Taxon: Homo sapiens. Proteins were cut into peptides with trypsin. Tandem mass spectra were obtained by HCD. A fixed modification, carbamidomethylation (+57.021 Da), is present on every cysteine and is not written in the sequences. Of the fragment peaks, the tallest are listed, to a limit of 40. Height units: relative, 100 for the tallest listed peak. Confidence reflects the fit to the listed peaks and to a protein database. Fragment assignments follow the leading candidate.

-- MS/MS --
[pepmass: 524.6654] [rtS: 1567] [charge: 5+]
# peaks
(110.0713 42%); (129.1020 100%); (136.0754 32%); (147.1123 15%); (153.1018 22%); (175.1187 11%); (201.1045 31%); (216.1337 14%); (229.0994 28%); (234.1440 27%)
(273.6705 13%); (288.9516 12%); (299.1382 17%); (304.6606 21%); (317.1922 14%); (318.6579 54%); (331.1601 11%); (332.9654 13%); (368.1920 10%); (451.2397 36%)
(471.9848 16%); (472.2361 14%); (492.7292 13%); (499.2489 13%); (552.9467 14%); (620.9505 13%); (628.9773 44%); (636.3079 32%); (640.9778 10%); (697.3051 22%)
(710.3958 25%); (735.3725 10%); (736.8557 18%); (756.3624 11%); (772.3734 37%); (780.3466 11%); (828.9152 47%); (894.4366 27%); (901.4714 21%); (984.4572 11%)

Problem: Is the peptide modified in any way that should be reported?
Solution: No modification to report.

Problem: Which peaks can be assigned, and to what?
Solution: 175.12 = y1, 317.19 = y3, 273.67 = y5(2+), 901.47 = y8, 451.24 = y8(2+), 736.86 = y13(2+), 772.37 = y14(2+), 828.92 = y15(2+), 552.95 = y15(3+), 894.44 = y16(2+), 628.98 = y17(3+), 216.13 = b2, 331.16 = b3, 499.25 = b5, 636.31 = b6, 318.66 = b6(2+), 735.37 = b7, 368.19 = b7(2+), 201.10 = internal-PM-28, 229.10 = internal-PM, 110.07 = imm(H)

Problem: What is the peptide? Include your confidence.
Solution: SKDPAHVPMLAGNREDPEETKAAR
ID confidence: almost certain
Lower-ranked matches: n/a

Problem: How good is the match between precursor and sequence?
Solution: The expected m/z is 524.6647, making the error +1.3 ppm.